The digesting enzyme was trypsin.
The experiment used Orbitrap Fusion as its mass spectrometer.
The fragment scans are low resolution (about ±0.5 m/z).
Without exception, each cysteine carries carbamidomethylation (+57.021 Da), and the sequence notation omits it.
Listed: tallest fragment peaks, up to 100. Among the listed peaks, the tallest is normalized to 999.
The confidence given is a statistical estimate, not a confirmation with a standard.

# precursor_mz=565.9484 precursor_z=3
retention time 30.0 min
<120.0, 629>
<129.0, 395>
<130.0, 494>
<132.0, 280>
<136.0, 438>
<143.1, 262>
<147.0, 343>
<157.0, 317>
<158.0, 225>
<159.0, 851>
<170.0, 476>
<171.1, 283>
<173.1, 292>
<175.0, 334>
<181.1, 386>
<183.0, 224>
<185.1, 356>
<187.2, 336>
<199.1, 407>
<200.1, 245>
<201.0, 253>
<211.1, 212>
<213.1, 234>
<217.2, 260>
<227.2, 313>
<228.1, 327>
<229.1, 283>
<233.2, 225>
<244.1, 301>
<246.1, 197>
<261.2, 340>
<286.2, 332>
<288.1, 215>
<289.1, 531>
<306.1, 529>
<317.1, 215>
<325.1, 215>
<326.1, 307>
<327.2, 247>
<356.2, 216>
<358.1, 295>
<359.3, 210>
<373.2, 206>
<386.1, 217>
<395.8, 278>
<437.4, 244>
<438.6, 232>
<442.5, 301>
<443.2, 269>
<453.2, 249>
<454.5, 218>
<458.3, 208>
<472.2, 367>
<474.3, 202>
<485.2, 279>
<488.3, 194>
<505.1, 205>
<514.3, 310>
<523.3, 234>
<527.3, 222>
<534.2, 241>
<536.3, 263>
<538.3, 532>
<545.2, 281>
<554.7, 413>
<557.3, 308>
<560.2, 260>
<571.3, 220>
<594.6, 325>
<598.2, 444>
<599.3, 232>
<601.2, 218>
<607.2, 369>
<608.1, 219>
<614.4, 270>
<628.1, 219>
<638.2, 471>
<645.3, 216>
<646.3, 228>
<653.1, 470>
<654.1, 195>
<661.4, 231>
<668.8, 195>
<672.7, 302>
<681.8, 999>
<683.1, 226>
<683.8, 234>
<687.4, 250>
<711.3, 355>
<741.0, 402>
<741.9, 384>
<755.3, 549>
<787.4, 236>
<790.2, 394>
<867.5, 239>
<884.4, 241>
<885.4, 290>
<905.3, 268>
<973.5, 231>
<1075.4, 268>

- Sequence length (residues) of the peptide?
  Length: 14 residues.

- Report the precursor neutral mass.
  It is 1694.823 Da, since (m/z − 1.00728) × 3 gives that value.

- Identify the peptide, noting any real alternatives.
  {"WFSSLGLDHSIFMR": "very strong"}

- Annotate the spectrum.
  {"175.0": "y1", "306.1": "y2", "653.1": "y5", "790.2": "y6", "905.3": "y7", "1075.4": "y9", "538.3": "y9^2+", "594.6": "y10^2+", "638.2": "y11^2+", "681.8": "y12^2+", "755.3": "y13^2+", "157.0": "y1-18", "453.2": "y3 or y7^2+", "120.0": "F immonium", "159.0": "W immonium", "654.1": "y5 M+1"}

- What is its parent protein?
  PHD finger protein 12 (PF1, Q9W410, Drosophila melanogaster), residues 685 to 698.

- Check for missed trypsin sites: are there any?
  None present.

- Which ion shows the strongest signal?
  The peak at m/z 681.8 comes from y12^2+, that is, the last 12 residues (SSLGLDHSIFMR), charge 2+.